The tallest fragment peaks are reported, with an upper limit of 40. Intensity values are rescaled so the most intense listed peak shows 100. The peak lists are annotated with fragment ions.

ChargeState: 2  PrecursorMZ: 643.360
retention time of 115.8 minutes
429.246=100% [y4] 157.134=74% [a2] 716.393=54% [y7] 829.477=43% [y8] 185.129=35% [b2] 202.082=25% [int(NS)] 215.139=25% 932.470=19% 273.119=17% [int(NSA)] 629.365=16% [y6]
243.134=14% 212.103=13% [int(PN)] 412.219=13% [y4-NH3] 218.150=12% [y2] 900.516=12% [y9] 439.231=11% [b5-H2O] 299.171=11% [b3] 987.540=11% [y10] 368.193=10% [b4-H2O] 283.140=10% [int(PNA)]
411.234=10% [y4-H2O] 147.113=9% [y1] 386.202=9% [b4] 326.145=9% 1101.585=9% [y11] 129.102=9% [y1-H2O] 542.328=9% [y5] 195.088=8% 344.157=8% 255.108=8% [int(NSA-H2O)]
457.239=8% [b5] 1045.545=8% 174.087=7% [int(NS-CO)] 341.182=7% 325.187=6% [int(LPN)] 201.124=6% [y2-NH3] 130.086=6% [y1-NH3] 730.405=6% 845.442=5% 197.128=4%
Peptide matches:
1. AINSAISSLPNAK	almost certain
Mods: none
Intensity explained: 83%
Bond coverage: 10 of 12
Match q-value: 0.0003

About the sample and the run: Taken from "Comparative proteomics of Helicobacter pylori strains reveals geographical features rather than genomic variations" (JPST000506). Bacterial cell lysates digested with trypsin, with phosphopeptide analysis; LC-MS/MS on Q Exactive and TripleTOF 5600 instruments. Experimental condition: organism: Helicobacter pylori. Protein cleavage by trypsin.